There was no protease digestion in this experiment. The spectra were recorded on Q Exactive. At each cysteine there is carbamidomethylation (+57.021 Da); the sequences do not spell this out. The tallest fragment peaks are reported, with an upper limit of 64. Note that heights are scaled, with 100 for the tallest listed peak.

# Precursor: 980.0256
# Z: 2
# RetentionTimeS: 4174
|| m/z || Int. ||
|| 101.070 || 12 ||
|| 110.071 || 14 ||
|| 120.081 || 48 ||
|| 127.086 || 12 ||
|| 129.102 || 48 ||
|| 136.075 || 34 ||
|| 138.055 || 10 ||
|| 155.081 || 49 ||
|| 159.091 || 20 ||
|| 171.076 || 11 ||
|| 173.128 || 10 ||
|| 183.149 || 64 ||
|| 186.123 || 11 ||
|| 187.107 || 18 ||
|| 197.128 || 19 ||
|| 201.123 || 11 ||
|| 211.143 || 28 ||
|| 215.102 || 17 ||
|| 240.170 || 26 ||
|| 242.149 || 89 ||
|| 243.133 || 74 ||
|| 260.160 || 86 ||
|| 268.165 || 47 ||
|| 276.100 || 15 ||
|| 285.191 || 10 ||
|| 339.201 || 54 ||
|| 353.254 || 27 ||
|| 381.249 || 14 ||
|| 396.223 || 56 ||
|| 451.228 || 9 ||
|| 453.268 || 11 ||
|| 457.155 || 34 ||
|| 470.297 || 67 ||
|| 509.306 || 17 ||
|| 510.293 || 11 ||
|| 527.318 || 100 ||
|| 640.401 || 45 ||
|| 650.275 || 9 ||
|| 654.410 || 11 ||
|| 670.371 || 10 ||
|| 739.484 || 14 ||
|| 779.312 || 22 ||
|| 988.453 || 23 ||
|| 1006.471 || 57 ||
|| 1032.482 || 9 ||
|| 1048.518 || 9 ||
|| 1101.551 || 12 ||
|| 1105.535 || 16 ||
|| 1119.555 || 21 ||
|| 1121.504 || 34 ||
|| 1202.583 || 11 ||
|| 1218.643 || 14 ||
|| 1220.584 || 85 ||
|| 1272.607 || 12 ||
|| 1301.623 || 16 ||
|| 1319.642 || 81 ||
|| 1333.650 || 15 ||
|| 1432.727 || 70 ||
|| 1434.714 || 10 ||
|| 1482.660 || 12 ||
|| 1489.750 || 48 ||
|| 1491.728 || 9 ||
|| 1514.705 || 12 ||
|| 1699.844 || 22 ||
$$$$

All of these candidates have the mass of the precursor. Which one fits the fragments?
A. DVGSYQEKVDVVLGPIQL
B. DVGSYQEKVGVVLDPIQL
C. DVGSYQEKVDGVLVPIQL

The answer is DVGSYQEKVDVVLGPIQL, option A. In terms of matched b and y ions, the counts are 13 for A, 7 for B and 8 for C.

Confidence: 0.99
Ions assigned:
527.318  y5
242.149  y2-H2O
260.160  y2
1220.584  b11
1319.642  b12
243.133  y2-NH3
1432.727  b13
470.297  y4
183.149  internal-PI-CO
1006.471  b9
396.223  internal-GPIQ
339.201  internal-PIQ
155.081  internal-GP
1489.750  b14
268.165  internal-LGP
640.401  y6
136.075  imm. Y
1121.504  b10
211.143  internal-PI
779.312  b7
187.107  a2
215.102  b2
1301.623  b12-H2O
381.249  internal-LGPI
101.070  imm. Q
127.086  internal-GP-CO
510.293  y5-NH3
453.268  y4-NH3
650.275  b6